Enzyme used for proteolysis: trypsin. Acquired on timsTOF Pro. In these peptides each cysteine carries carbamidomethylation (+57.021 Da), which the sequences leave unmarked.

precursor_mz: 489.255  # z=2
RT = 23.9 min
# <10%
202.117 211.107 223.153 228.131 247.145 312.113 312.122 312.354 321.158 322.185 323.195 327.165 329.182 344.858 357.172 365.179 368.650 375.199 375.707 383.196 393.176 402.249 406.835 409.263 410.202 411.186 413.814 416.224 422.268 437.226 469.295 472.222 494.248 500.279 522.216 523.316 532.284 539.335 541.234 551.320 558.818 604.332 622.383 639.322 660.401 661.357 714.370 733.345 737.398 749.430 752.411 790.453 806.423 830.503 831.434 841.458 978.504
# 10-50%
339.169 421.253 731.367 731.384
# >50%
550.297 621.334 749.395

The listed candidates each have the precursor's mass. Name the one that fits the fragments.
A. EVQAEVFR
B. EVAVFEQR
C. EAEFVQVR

A, i.e. EVQAEVFR.

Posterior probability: 99%
Peak identities: b2-H2O 211.107 | int. VQ 228.131 | int. VF 247.145 | y2 322.185 | a3 329.182 | b3-H2O 339.169 | b3 357.172 | y6 2+ 375.199 | b4-H2O 410.202 | b4-NH3 411.186 | y7-NH3 2+ 416.224 | y3 421.253 | y4-H2O 532.284 | y4 550.297 | y5 621.334 | y6-H2O 731.384 | y6 749.395 | y7-NH3 831.434